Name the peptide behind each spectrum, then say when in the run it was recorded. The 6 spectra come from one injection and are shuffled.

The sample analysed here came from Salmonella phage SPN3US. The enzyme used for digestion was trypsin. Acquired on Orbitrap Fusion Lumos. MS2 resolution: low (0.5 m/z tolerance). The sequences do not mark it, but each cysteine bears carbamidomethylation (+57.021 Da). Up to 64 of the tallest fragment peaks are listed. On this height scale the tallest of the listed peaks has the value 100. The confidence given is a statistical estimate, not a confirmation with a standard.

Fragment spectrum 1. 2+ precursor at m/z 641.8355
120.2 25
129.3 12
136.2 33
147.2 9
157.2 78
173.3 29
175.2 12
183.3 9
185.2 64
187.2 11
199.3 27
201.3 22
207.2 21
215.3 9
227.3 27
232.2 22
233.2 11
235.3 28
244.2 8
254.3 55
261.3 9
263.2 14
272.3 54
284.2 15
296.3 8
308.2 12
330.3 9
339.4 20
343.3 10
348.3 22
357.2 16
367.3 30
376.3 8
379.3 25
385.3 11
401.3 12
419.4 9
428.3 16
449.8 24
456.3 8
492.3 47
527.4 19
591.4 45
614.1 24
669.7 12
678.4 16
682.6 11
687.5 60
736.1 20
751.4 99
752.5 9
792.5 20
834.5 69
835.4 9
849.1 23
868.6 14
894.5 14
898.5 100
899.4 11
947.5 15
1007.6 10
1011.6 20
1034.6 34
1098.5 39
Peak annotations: 175.2 (y_1 +R), 232.2 (y_2 +G), 379.3 (y_3 +M[Oxidation]), 492.3 (y_4 +I), 591.4 (y_5 +V), 296.3 (y_5 2+), 751.4 (y_6 +C), 376.3 (y_6 2+), 898.5 (y_7 +F), 449.8 (y_7 2+), 1011.6 (y_8 +L), 1098.5 (y_9 +S), 185.2 (b_2 +AL), 272.3 (b_3 +S), 385.3 (b_4 +L), 254.3 (b_3-H2O), 367.3 (b_4-H2O), 157.2 (a_2), 244.2 (a_3), 357.2 (a_4), 120.2 (imm(F)), 752.5 (y_6 13C), 899.4 (y_7 13C)
Top candidate: ALSLFCVIM[Oxidation]GR
Confidence in the match: very high
tR = 81.8 min

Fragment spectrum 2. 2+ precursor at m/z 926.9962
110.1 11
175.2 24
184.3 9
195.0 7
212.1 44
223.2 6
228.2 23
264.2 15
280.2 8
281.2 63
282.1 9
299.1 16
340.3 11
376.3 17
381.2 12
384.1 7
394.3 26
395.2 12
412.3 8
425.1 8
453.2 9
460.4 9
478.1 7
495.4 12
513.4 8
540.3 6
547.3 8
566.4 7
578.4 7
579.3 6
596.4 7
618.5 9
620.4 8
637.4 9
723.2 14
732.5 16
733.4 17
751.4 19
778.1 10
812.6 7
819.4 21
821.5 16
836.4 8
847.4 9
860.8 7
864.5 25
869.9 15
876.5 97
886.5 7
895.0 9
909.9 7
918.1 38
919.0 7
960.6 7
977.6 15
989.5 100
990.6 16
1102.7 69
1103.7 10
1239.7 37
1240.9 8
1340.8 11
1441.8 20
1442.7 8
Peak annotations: 175.2 (y_1 +R), 460.4 (y_4 +SVV), 547.3 (y_5 +S), 732.5 (y_7 +NA), 819.4 (y_8 +S), 876.5 (y_9 +G), 989.5 (y_10 +L), 1102.7 (y_11 +L), 1239.7 (y_12 +H), 620.4 (y_12 2+), 1340.8 (y_13 +T), 1441.8 (y_14 +T), 778.1 (y_15 2+ +I), 821.5 (y_16 2+ +S), 869.9 (y_17 2+ +P), 212.1 (b_2 +NP), 299.1 (b_3 +S), 412.3 (b_4 +I), 513.4 (b_5 +T), 751.4 (b_7 +TH), 864.5 (b_8 +L), 977.6 (b_9 +L), 812.6 (y_16-H2O 2+), 195.0 (b_2-NH3), 281.2 (b_3-H2O), 394.3 (b_4-H2O), 596.4 (b_6-H2O), 733.4 (b_7-H2O), 847.4 (b_8-NH3), 960.6 (b_9-NH3), 184.3 (a_2), 384.1 (a_4), 836.4 (a_8), 495.4 (b_5-H2O or y_10 2+), 618.5 (y_6 or b_12 2+), 918.1 (precursor-H2O 2+), 110.1 (imm(H)), 990.6 (y_10 13C), 1240.9 (y_12 13C), 1442.7 (y_14 13C)
Top candidate: NPSITTHLLGSNASSVVR
Confidence in the match: very high
tR = 60.4 min

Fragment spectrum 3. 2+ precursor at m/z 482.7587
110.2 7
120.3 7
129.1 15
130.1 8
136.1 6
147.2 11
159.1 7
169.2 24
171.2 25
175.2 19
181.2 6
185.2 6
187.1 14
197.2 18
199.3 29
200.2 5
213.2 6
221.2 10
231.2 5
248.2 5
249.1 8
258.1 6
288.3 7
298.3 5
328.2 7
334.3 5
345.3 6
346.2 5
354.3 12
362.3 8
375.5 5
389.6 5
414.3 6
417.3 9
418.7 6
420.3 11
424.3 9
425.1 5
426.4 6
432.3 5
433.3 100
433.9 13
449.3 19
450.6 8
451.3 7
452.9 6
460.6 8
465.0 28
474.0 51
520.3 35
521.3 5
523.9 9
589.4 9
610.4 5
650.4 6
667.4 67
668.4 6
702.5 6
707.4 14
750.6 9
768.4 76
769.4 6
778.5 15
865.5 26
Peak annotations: 147.2 (y_1 +K), 248.2 (y_2 +T), 362.3 (y_3 +N), 449.3 (y_4 +S), 520.3 (y_5 +A), 667.4 (y_6 +F), 334.3 (y_6 2+), 768.4 (y_7 +T), 865.5 (y_8 +P), 433.3 (y_8 2+), 197.2 (b_2 +VP), 298.3 (b_3 +T), 129.1 (y_1-H2O), 231.2 (y_2-NH3), 345.3 (y_3-NH3), 432.3 (y_4-NH3), 650.4 (y_6-NH3), 424.3 (y_8-H2O 2+), 169.2 (a_2), 417.3 (a_4), 474.0 (precursor-H2O 2+), 120.3 (imm(F)), 521.3 (y_5 13C), 668.4 (y_6 13C), 769.4 (y_7 13C)
Top candidate: VPTFASNTK
Confidence in the match: very high
tR = 34.7 min

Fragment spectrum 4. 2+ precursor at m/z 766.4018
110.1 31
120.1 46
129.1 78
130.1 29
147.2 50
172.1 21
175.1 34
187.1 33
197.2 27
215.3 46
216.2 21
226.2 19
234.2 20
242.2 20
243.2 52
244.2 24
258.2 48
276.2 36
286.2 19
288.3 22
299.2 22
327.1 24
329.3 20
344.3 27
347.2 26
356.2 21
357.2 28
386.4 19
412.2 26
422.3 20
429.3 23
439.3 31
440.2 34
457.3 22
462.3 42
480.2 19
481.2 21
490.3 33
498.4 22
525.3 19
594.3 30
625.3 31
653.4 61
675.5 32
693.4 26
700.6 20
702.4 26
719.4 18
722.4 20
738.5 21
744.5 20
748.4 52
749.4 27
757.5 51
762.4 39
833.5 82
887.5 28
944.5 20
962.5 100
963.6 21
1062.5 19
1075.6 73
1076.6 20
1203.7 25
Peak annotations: 147.2 (y_1 +K), 234.2 (y_2 +S), 347.2 (y_3 +L), 462.3 (y_4 +D), 675.5 (y_6 +NV), 762.4 (y_7 +S), 833.5 (y_8 +A), 962.5 (y_9 +E), 1075.6 (y_10 +L), 1203.7 (y_12 +GA), 215.3 (b_2 +LT), 386.4 (b_4 +NG), 457.3 (b_5 +A), 129.1 (y_1-H2O), 944.5 (y_9-H2O), 197.2 (b_2-H2O), 439.3 (b_5-H2O), 440.2 (b_5-NH3), 187.1 (a_2), 429.3 (a_5), 329.3 (b_3 or y_3-H2O), 757.5 (precursor-H2O 2+), 963.6 (y_9 13C), 1076.6 (y_10 13C)
Top candidate: LTNGALEASNVDLSK
Confidence in the match: very high
tR = 54.7 min

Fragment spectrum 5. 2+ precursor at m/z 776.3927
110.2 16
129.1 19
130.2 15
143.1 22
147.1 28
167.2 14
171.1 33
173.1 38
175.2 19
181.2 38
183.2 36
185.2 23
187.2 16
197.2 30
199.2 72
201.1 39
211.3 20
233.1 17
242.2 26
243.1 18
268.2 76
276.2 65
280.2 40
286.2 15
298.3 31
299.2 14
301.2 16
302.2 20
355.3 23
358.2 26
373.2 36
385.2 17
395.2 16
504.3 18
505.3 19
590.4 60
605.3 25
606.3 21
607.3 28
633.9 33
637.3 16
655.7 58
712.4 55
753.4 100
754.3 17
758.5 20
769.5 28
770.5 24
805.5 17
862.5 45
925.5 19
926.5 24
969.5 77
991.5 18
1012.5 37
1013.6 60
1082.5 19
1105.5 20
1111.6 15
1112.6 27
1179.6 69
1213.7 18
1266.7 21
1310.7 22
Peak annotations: 147.1 (y_1 +K), 753.4 (y_6), 969.5 (y_8 +SE), 1082.5 (y_9 +I), 1179.6 (y_10 +P), 590.4 (y_10 2+), 1266.7 (y_11 +S), 633.9 (y_11 2+), 173.1 (b_2 +AT), 286.2 (b_3 +I), 373.2 (b_4 +S), 129.1 (y_1-H2O), 268.2 (b_3-H2O), 355.3 (b_4-H2O), 110.2 (imm(H)), 754.3 (y_6 13C)
Top candidate: ATISPISEPHDAWK
Confidence in the match: very high
tR = 53.0 min

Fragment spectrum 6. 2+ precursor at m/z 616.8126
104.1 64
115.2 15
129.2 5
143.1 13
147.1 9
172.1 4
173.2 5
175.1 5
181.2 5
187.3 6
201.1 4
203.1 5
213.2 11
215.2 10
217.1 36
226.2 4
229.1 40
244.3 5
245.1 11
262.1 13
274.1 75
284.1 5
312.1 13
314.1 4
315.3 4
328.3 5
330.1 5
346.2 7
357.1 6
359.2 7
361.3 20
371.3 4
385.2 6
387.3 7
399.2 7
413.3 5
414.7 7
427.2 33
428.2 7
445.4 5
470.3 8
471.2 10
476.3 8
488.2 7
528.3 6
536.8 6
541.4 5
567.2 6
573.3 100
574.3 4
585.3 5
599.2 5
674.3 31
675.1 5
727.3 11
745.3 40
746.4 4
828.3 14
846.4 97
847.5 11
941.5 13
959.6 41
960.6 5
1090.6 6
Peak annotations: 147.1 (y_1 +K), 262.1 (y_2 +D), 361.3 (y_3 +V), 476.3 (y_4 +D), 573.3 (y_5 +P), 674.3 (y_6 +T), 745.3 (y_7 +A), 846.4 (y_8 +T), 959.6 (y_9 +L), 1090.6 (y_10 +M), 143.1 (b_2 +AA), 274.1 (b_3 +M), 387.3 (b_4 +L), 488.2 (b_5 +T), 245.1 (y_2-NH3), 727.3 (y_7-H2O), 828.3 (y_8-H2O), 941.5 (y_9-H2O), 470.3 (b_5-H2O), 541.4 (b_6-H2O), 115.2 (a_2), 359.2 (a_4), 471.2 (b_5-NH3 or y_9-H2O 2+), 104.1 (imm(M)), 574.3 (y_5 13C), 675.1 (y_6 13C), 746.4 (y_7 13C), 847.5 (y_8 13C), 960.6 (y_9 13C)
Top candidate: AAMLTATPDVDK
Confidence in the match: very high
tR = 44.6 min